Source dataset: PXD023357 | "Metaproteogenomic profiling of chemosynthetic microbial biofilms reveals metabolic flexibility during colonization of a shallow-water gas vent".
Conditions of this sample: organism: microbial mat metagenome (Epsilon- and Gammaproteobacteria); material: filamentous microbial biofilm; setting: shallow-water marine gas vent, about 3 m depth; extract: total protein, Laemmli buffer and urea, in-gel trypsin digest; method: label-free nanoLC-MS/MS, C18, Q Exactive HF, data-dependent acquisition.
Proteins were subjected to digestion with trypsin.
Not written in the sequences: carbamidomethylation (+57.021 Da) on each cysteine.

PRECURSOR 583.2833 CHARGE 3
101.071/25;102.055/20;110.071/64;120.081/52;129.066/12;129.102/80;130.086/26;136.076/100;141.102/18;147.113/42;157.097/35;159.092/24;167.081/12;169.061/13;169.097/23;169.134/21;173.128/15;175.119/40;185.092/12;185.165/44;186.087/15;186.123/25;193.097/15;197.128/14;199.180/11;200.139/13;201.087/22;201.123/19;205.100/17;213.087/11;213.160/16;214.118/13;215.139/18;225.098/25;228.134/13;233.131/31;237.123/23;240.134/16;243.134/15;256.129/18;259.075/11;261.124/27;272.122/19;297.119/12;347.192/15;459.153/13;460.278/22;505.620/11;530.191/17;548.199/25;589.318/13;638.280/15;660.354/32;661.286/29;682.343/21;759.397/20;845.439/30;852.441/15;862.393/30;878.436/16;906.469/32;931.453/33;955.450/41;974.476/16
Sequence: EM[Oxidation]AEAIIEGQAELAEK
Probability correct: 99%
Modifications: oxidation on M2 | Molecular formula: C73H122N18O29S | Intensity explained: 29% | Bonds covered: 9 of 15 | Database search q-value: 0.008 | Neutral mass: 1746.828 Da | Order not fixed by the main ion series: E1-A5, G9-Q10, A14-E15
Identified fragments:
101.071/25 <immonium Q>;102.055/20 <a1>;110.071/64 <?>;120.081/52 <?>;129.066/12 <?>;129.102/80 <y1-H2O>;130.086/26 <y1-NH3>;136.076/100 <?>;141.102/18 <?>;147.113/42 <y1>;157.097/35 <?>;159.092/24 <?>;167.081/12 <?>;169.061/13 <?>;169.097/23 <?>;169.134/21 <?>;173.128/15 <?>;175.119/40 <?>;185.092/12 <?>;185.165/44 <?>;186.087/15 <?>;186.123/25 <?>;193.097/15 <?>;197.128/14 <?>;199.180/11 <?>;200.139/13 <?>;201.087/22 <?>;201.123/19 <?>;205.100/17 <?>;213.087/11 <b2-CH4SO>;213.160/16 <?>;214.118/13 <?>;215.139/18 <?>;225.098/25 <?>;228.134/13 <?>;233.131/31 <?>;237.123/23 <?>;240.134/16 <?>;243.134/15 <?>;256.129/18 <?>;259.075/11 <b2-H2O>;261.124/27 <?>;272.122/19 <internal AEA>;297.119/12 <?>;347.192/15 <y3>;459.153/13 <b4-H2O>;460.278/22 <y4>;505.620/11 <?>;530.191/17 <b5-H2O>;548.199/25 <b5>;589.318/13 <y5>;638.280/15 <?>;660.354/32 <y6>;661.286/29 <b6>;682.343/21 <?>;759.397/20 <?>;845.439/30 <y8>;852.441/15 <?>;862.393/30 <?>;878.436/16 <?>;906.469/32 <?>;931.453/33 <?>;955.450/41 <?>;974.476/16 <y9>